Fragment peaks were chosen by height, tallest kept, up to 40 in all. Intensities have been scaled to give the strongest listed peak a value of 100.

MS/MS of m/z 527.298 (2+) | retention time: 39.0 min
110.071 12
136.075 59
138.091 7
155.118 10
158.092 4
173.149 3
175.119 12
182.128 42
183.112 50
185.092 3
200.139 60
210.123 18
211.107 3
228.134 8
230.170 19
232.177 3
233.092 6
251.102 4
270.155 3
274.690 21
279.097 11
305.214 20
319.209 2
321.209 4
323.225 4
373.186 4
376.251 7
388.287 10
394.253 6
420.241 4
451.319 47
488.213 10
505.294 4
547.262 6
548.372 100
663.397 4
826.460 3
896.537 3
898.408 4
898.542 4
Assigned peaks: y2 (548.372) | a3 (200.139) | immonium Y (136.075) | y1 (451.319) | tag ion (305.214) | b3-H2O (210.123) | YD internal (279.097) | b5-H2O (488.213) | b3 (228.134) | y3 (663.397) | YD-CO internal (251.102) | b4-H2O (373.186) | y4 (826.460)
Candidate: AGVYDPK[TMTpro]
Estimated confidence: 0.55
Next best: AGVYPDK[TMTpro] [0.20]
The order of two neighbouring residues is in doubt.

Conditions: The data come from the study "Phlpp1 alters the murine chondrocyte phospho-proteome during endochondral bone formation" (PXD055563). The sample was taken from Mus musculus. Experimental condition: material: chondrocytes; extract: total protein (unenriched); fraction: 02. The digestion used trypsin. The instrument used was Orbitrap Fusion Lumos.